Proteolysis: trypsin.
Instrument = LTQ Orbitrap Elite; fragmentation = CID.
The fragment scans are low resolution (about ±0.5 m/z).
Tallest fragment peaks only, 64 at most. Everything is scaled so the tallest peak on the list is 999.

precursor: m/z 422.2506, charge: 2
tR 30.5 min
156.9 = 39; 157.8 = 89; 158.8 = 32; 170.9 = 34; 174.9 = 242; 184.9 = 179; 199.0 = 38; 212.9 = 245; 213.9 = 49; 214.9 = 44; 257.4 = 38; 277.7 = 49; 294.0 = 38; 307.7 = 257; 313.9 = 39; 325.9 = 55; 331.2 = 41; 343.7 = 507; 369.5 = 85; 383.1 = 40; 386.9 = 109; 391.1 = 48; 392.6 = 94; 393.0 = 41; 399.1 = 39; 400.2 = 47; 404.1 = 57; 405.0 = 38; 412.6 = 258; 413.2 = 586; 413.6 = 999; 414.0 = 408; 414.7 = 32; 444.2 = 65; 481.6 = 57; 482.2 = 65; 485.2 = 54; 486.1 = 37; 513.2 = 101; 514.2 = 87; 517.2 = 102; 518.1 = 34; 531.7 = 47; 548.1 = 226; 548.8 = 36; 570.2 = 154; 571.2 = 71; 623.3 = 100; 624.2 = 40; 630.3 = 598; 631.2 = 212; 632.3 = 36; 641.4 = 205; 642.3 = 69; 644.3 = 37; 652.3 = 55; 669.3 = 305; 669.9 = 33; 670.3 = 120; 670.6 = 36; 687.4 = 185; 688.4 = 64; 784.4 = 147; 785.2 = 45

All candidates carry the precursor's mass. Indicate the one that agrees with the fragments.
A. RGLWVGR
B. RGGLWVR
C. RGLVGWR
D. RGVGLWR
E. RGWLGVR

Answer: E, RGWLGVR. Ion types: b and y; matched: 10 for A, 7 for B, 7 for C, 7 for D and 12 for E.

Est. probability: 99%
Annotation: y3 at 331.2 | b3-NH3 at 383.1 | b3 at 400.2 | precursor-H2O++ at 413.6 | y4 at 444.2 | a4 at 485.2 | b4 at 513.2 | b5 at 570.2 | b5 iso1 at 571.2 | y5 at 630.3 | y5 iso1 at 631.2 | a6 at 641.4 | b6-NH3 at 652.3 | b6 at 669.3 | y6 at 687.4 | y6 iso1 at 688.4